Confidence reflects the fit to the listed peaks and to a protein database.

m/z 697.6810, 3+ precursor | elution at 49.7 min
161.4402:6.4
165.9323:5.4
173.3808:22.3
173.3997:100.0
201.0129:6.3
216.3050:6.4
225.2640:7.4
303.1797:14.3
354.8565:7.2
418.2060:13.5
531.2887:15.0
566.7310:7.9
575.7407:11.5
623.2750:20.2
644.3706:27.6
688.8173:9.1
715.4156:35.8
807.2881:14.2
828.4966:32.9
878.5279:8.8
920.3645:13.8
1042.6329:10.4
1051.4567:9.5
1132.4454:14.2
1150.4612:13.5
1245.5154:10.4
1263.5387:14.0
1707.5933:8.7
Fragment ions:
ion	m/z
y6	715.4156
y7	828.4966
y5	644.3706
y4	531.2887
y2	303.1797
b11-H2O	1132.4454
b8	807.2881
b12	1263.5387
b9	920.3645
y3	418.2060
b11	1150.4612
b12-H2O	1245.5154
y9	1042.6329
Peptide candidates:
- M(+15.99)DTEGGAELETLIALLDQR (almost certain)
Mods: oxidation on M1
Elemental formula: C87H147N23O34S
Monoisotopic mass: 2090.0202 Da
Precursor mass error: +0.5 ppm
From protein: ATP-dependent zinc metalloprotease FtsH (ftsH2, A0A0D8FQF6)
Protein's organism: Ferrimicrobium acidiphilum

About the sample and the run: Sample source (organism): Ferrimicrobium acidiphilum DSM 19497. Sample conditions: run type: fraction series; strain: DSM 19497; material: cells; fraction: basic reverse phase fraction 11. The enzyme used for digestion was trypsin. Which instrument and fragmentation? Orbitrap Fusion and HCD.